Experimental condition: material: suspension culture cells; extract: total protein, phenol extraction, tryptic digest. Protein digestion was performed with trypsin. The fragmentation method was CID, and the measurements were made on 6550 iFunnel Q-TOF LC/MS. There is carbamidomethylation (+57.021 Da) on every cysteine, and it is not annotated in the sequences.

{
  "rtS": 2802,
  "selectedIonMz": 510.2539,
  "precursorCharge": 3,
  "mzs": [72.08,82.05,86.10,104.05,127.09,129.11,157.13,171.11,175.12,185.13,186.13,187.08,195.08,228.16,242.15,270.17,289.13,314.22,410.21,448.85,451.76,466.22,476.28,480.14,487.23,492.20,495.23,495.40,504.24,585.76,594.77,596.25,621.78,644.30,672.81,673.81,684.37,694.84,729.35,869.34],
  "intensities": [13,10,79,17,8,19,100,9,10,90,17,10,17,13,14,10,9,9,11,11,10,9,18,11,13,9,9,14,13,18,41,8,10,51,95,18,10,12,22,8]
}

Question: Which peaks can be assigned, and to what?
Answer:
y1	175.12
y4	476.28
y6	684.37
y10++	594.77
y11++	644.30
y12++	672.81
y13++	729.35
b2	185.13
b3	242.15
y10-H2O++	585.76
a2	157.13
prec-H2O+++	504.24
internal LG	171.11
immonium V	72.08
immonium L/I	86.10
immonium M	104.05
b2 M+1	186.13

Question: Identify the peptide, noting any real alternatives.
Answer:
1) ALGVEEDMAHTSIR, 0.99